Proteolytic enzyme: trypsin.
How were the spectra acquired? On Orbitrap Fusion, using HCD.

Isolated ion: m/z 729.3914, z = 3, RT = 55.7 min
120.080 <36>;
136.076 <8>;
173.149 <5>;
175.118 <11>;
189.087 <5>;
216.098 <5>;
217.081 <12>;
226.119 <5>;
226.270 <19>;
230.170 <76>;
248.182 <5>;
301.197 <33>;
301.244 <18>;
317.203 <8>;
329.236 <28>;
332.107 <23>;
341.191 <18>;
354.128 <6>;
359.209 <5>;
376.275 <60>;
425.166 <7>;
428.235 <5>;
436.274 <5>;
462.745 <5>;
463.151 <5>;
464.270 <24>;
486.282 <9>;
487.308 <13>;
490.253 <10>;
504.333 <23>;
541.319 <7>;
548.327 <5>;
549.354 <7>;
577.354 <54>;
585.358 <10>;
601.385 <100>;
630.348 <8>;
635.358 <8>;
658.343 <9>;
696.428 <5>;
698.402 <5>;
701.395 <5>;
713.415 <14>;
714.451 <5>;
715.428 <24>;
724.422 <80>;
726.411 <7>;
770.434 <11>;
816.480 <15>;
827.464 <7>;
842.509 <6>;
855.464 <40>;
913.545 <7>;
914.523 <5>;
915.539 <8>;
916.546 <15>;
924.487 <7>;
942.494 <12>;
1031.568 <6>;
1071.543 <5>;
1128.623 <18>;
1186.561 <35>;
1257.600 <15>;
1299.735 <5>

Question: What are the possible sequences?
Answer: [TMT6plex]-SFIFMSEDALTNPQK[TMT6plex] (prob. 99%)

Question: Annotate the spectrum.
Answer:
120.08  imm. F
189.09  SE-CO internal
216.10  TN internal
217.08  SE internal
226.12  PQ internal
230.17  tag ion
301.20  y3++
317.20  b1
332.11  SED internal
376.28  y1
436.27  a2
463.15  MSED internal
464.27  b2
487.31  y2-NH3
504.33  y2
549.35  a3
577.35  b3
601.39  y3
696.43  a4
698.40  y4-NH3
715.43  y4
724.42  b4
816.48  y5
827.46  a5
855.46  b5
924.49  b6-H2O
942.49  b6
1071.54  b7
1186.56  b8
1257.60  b9

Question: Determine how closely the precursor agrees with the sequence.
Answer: +1.3 ppm, based on a calculated m/z of 729.3904.

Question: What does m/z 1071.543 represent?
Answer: m/z 1071.543 represents b7, namely the first 7 residues (SFIFMSE), charge 1+.

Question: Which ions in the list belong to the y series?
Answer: y1, y2, y3, y4 and y5.